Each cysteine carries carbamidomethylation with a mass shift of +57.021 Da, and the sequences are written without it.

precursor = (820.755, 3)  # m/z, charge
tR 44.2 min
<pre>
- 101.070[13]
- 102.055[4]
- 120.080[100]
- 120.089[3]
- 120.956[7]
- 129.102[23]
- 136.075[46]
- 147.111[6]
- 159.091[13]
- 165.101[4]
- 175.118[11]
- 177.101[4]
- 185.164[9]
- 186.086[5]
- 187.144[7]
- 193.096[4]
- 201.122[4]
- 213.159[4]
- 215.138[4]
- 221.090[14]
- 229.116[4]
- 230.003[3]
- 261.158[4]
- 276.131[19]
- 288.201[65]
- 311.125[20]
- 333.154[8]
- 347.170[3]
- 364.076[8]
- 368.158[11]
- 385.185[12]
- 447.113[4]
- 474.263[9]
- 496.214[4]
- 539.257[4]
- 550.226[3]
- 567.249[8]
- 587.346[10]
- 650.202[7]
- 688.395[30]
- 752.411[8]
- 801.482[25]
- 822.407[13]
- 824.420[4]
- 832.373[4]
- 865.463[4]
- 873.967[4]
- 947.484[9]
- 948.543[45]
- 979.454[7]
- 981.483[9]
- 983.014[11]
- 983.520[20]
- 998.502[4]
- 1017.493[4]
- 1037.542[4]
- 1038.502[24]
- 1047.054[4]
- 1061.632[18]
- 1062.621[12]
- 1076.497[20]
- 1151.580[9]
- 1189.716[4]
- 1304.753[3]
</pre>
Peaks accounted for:
175.118 y1
288.201 y2
474.263 y4
587.346 y5
688.395 y6
801.482 y7
948.543 y8
1061.632 y9
1189.716 y10
873.967 y15^2+
983.014 y17^2+
1047.054 y18^2+
221.090 b2
368.158 b3
496.214 b4
567.249 b5
865.463 y15-NH3^2+
550.226 b5-NH3
193.096 a2
539.257 a5
187.144 internal IT-CO
201.122 internal DI-CO
215.138 internal IT
229.116 internal DI
261.158 internal LF
276.131 internal FQ
333.154 internal GFQ
347.170 internal FQA
101.070 imm Q
102.055 imm E
120.080 imm F
136.075 imm Y
983.520 y17^2+ M+1
Suggested sequence: YGFQAFQDAENKLFITIADIR
Certainty: confident, 99%
Mods: none | Formula: C114H170N28O33 | Theoretical neutral mass: 2459.2485 Da | Intensity explained: 66% | Bond coverage: 14 of 20 | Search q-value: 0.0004 | Source protein: N-acetyltransferase domain-containing protein (VC_A0318, Q9K2P7) | Location: 141-161 | Order not fixed by the main ion series: Y1-G2, Q7-N11, A18-D19

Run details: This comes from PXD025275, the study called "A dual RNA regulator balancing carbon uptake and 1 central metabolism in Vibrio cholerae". Species: Vibrio cholerae O1 biovar El Tor str. N16961. Protein digestion was performed with trypsin. Precursors were fragmented using HCD; instrument: Q Exactive Plus.